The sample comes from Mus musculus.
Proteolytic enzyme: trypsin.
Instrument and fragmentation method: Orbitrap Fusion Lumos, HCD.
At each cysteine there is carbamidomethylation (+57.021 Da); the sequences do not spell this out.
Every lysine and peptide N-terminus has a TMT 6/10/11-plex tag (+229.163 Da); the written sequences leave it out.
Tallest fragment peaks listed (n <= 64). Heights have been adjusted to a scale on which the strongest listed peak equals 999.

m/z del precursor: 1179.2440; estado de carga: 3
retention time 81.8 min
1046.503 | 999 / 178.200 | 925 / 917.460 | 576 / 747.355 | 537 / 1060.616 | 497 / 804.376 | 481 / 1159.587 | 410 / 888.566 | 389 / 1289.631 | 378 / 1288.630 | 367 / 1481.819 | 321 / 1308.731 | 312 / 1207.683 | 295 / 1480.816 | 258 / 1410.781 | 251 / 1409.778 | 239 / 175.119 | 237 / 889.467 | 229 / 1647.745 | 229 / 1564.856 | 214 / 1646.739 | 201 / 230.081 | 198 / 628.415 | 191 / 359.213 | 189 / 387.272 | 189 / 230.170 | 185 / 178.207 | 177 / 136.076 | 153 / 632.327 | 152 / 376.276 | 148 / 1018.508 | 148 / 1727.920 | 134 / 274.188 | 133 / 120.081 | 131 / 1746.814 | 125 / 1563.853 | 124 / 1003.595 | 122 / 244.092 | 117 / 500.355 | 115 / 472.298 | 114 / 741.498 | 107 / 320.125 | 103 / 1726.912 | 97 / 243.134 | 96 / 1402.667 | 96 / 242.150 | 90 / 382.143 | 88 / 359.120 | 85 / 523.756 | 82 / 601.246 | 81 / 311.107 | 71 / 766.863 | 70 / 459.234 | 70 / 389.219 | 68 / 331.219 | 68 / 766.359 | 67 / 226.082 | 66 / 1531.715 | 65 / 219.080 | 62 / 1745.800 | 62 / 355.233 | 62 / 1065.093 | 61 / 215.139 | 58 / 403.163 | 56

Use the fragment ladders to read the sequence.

The precursor ion (m/z 1179.2440, charge 3+) has a neutral mass of 3534.710 Da.

Start at 19.018 (water plus a proton) and follow the y series from the C-terminus:
y1 175.119: +156.101 = R
y2 274.188: +99.069 = V
y3 387.272: +113.084 = L/I
y4 500.355: +113.083 = L/I
y5 628.415: +128.060 = Q
y6 741.498: +113.083 = L/I
y7 888.566: +147.068 = F
y8 1003.595: +115.029 = D
y9 1060.616: +57.021 = G
y10 1207.683: +147.067 = F
y11 1308.731: +101.048 = T
y12 1409.778: +101.047 = T
y13 1480.816: +71.038 = A
Subtracting the last y ion from MH+: 2054.90 = a stretch of undetermined residues

Start at 1.007 (a proton) and follow the b series from the N-terminus:
b1 359.213: +358.206 = E with the terminal +229.16
b2 472.298: +113.085 = L/I
b3 632.327: +160.029 = C(+57.02)
b4 747.355: +115.028 = D
b5 804.376: +57.021 = G
b6 917.460: +113.084 = L/I
b7 1046.503: +129.043 = E
b8 1159.587: +113.084 = L/I
b9 1288.630: +129.043 = E
b10 1402.667: +114.037 = N
b11 1531.715: +129.048 = E
b12 1646.739: +115.024 = D
b13 1745.800: +99.061 = V

Given the precursor mass, the b ion at 1745.800 and the y ion at 1480.816 break bonds that are 310.11 apart: a gap consistent with M(+15.99) + Y

Result: ELCDGLELENEDV[310.11]ATTFGDFLQLLVR, incomplete where a mass is shown. L = Leu or Ile.

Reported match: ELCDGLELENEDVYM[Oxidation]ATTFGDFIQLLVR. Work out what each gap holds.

310.11 Da is YM[Oxidation], whose residues add up to 310.099.
The whole peptide comes to 3534.710 Da, against 3534.710 measured.

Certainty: confident
Fragment ions: y1 +R 175.12 | y2 +V 274.19 | y3 +L 387.27 | y4 +L 500.36 | y5 +Q 628.42 | y6 +I 741.50 | y7 +F 888.57 | y8 +D 1003.60 | y9 +G 1060.62 | y10 +F 1207.68 | y11 +T 1308.73 | y12 +T 1409.78 | y13 +A 1480.82 | b1 +E 359.21 | b2 +L 472.30 | b3 +C 632.33 | b4 +D 747.36 | b5 +G 804.38 | b6 +L 917.46 | b7 +E 1046.50 | b8 +L 1159.59 | b9 +E 1288.63 | b10 +N 1402.67 | b11 +E 1531.72 | b12 +D 1646.74 | b13 +V 1745.80 | y14-CH4SO 1563.85 | y15-CH4SO 1726.91 | a1 331.22 | a6 889.47 | a7 1018.51 | int LE-CO 215.14 | int M[Oxidation]A 219.08 | int EN-H2O 226.08 | int IQ 242.15 | int LE 243.13 | int EN 244.09 | int YM[Oxidation] 311.11 | int M[Oxidation]AT 320.13 | int IQL 355.23 | int NED 359.12 | int YM[Oxidation]A 382.14 | int FIQ 389.22 | imm F 120.08 | imm Y 136.08 | cleaved tag 230.17 | b9 M+1 1289.63 | y12 M+1 1410.78 | y13 M+1 1481.82 | y14-CH4SO M+1 1564.86 | b12 M+1 1647.75 | y15-CH4SO M+1 1727.92 | b13 M+1 1746.81